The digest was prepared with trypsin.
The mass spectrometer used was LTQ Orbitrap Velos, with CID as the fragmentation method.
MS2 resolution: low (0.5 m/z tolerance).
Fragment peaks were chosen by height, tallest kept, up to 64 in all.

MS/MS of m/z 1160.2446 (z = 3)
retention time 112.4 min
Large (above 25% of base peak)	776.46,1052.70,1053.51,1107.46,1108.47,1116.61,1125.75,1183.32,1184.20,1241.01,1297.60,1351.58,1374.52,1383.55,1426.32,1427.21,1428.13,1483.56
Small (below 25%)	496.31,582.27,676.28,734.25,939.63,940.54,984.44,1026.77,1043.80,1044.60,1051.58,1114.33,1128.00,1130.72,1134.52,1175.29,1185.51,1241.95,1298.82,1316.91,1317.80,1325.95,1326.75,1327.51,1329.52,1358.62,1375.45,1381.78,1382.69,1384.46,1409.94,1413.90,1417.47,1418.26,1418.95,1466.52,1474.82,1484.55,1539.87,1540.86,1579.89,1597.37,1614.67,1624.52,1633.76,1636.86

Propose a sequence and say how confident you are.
{"ITADLLSNGIDVYPQK[Label:13C(6)15N(2)]EFDEDSEDR[Label:13C(6)15N(4)]LVNEK[Label:13C(6)15N(2)]": 0.99}

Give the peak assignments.
1426.32 is b25-H2O^2+ or y24^2+, 1483.56 is y25^2+, 1052.70 is y17^2+, 1107.46 is y9, 1183.32 is y19^2+, 1241.01 is y20^2+, 1383.55 is y23^2+, 1108.47 is y9 isotope, 1351.58 is y11, 776.46 is y6, 1297.60 is y21^2+, 1358.62 is b13-NH3, 1597.37 is y27^2+, 1134.52 is y18^2+, 676.28 is y11^2+, 496.31 is b5-H2O, 1466.52 is y12, 1539.87 is y26^2+, 1325.95 is y22^2+

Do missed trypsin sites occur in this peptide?
No.

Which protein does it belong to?
Septin-9 (SEPTIN9, Q9UHD8), residues 461 to 490.